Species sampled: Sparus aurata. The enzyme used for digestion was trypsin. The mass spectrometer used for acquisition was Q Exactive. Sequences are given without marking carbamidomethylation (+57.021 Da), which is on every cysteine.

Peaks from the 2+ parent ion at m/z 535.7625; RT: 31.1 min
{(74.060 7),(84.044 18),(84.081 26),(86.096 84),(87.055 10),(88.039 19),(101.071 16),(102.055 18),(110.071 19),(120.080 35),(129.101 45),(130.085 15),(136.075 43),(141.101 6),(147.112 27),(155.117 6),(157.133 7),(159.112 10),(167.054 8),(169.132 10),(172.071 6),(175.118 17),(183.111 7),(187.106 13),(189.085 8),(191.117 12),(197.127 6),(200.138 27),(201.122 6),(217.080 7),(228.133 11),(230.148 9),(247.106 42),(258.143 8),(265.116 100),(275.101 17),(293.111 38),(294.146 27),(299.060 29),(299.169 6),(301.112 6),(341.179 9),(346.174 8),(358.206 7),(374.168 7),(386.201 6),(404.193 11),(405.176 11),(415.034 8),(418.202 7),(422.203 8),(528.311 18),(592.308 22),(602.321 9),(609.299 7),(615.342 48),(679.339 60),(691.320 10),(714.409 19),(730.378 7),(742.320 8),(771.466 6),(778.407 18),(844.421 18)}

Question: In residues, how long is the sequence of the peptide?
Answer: 9 residues long.

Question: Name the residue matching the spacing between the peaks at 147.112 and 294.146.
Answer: Observed 147.034, residue mass 147.035, matched to methionine (M) with oxidation.

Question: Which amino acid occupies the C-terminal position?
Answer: Residue: lysine (K).

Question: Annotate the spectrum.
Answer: y1+ +K = 147.112, y2+ +M[Oxidation] = 294.146, y3+ +Q = 422.203, y5+ +GL = 592.308, y6+ +S = 679.339, y7+ +V = 778.407, b2+ +EY = 293.111, y1-H2O+ = 129.101, y1-NH3+ = 130.085, y2-CH4SO+ = 230.148, y3-CH4SO+ = 358.206, y3-H2O+ = 404.193, y3-NH3+ = 405.176, y5-CH4SO+ = 528.311, y6-CH4SO+ = 615.342, y7-CH4SO+ = 714.409, b2-H2O+ = 275.101, b3-H2O+ = 374.168, a1+ = 102.055, a2+ = 265.116, int. VS-CO = 159.112, int. VS = 187.106, int. SGL = 258.143, int. GLQ = 299.169, int. SGLQ = 386.201, E-H2O immonium = 84.044, K-NH3 immonium = 84.081, L/I immonium = 86.096, Q immonium = 101.071, Y immonium = 136.075

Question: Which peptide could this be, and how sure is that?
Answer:
- EYVSGLQM[Oxidation]K 0.99